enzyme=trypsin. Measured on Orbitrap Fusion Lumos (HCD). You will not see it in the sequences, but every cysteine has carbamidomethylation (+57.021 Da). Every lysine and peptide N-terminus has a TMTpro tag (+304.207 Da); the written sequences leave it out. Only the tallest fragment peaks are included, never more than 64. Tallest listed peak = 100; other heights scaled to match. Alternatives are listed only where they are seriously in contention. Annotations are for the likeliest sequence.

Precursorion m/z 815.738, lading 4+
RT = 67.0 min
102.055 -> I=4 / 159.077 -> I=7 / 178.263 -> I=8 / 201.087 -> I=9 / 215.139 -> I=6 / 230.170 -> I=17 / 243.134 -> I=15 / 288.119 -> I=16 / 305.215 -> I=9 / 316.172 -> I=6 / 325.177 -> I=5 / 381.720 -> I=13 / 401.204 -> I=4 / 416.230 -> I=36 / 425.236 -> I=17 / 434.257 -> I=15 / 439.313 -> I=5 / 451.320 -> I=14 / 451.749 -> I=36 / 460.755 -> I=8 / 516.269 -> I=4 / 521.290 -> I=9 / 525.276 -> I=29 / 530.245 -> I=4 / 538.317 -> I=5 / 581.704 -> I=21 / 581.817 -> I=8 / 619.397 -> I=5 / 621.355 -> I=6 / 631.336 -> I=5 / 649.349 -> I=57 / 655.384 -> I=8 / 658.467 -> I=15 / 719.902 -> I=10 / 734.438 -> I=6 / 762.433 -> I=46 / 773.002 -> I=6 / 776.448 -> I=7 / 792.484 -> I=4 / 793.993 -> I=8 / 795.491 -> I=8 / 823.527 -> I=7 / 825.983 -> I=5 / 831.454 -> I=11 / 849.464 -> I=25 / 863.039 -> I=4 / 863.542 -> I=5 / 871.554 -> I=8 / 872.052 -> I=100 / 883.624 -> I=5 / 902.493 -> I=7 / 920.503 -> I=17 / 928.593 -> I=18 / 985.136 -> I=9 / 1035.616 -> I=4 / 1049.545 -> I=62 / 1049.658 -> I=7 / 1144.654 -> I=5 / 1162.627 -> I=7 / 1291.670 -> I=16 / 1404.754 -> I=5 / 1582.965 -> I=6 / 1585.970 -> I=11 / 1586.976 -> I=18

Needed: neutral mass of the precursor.
From (m/z − 1.00728) × 4 we get 3258.923 Da.

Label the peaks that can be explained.
451.320  y1 +K
883.624  y2 +K
658.467  y3^2 +K
439.313  y3^3
773.002  y5^2 +ND
823.527  y6^2 +T
872.052  y7^2 +P
581.704  y7^3
928.593  y8^2 +L
619.397  y8^3
985.136  y9^2 +L
1049.658  y10^2 +E
434.257  b1 +E
521.290  b2 +S
649.349  b3 +Q
762.433  b4 +I
849.464  b5 +S
920.503  b6 +A
1049.545  b7 +E
1162.627  b8 +I
1291.670  b9 +E
1404.754  b10 +L
863.039  y7-18^2
863.542  y7-17^2
631.336  b3-18
831.454  b5-18
902.493  b6-18
621.355  a3
734.438  a4
159.077  SA internal
201.087  AE internal
215.139  EI-28 internal
243.134  EI internal
288.119  SAE internal
401.204  ISAE internal
102.055  Imm-E
305.215  intact tag

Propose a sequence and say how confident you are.
1) ESQISAEIELLPTNDKKK 0.99

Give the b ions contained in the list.
b1, b2, b3, b4, b5, b6, b7, b8, b9 and b10.